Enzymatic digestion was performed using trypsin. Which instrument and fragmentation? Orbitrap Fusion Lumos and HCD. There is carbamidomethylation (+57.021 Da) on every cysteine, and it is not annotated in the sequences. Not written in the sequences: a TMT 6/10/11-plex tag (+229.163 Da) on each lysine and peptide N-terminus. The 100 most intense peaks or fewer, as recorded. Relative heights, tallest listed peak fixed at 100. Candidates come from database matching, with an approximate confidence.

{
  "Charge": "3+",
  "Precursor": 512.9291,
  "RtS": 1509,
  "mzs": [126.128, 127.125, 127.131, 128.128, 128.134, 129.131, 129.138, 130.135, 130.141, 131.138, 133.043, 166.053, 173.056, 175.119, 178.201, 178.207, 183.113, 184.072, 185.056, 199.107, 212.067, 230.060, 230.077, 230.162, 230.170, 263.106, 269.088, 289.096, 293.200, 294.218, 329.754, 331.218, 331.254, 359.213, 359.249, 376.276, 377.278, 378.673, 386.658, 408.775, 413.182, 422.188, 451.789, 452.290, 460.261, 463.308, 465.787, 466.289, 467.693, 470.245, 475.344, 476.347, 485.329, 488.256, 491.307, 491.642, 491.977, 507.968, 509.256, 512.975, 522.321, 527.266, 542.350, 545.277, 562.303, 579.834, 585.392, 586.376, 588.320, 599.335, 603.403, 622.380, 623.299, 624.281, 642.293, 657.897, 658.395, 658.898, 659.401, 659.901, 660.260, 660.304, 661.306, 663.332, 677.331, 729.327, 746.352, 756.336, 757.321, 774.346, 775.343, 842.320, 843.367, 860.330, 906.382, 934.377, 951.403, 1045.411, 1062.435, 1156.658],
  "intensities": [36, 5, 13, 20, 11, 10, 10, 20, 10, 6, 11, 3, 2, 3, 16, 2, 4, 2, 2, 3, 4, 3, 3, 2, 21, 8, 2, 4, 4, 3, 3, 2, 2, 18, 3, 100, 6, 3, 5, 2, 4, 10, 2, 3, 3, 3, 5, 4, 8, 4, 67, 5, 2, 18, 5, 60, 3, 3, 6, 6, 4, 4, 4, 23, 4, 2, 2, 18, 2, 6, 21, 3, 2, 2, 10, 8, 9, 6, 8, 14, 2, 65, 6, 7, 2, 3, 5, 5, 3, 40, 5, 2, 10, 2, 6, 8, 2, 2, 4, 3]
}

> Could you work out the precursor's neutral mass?
Taking the proton mass 1.00728 off the m/z and then multiplying by 3 gives 1535.765 Da.

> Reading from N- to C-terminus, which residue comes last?
K, that is, lysine.

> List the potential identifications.
EEGDNCQVK (confidence 99%)

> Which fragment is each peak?
reporter = 126.13 | reporter = 127.13 | reporter = 127.13 | reporter = 128.13 | reporter = 128.13 | reporter = 129.13 | reporter = 129.14 | reporter = 130.14 | reporter = 130.14 | reporter = 131.14 | imm C(cam) = 133.04 | GD internal = 173.06 | DN internal = 230.08 | intact tag = 230.17 | CQ internal = 289.10 | a1 = 331.22 | b1 = 359.21 | y1-17 = 359.25 | y1 = 376.28 | y1 iso1 = 377.28 | a2 = 460.26 | b2-18 = 470.25 | y2 = 475.34 | y2 iso1 = 476.35 | b2 = 488.26 | b3-18 = 527.27 | b3 = 545.28 | y3-18 = 585.39 | y3-17 = 586.38 | y3 = 603.40 | b4-18 = 642.29 | b4 = 660.30 | b4 iso1 = 661.31 | a5 = 746.35 | b5-18 = 756.34 | b5-17 = 757.32 | b5 = 774.35 | b5 iso1 = 775.34 | a6 = 906.38 | b6 = 934.38 | b7-17 = 1045.41 | b7 = 1062.44

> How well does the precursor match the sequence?
Theory gives m/z 512.9291; the error is then -0.1 ppm.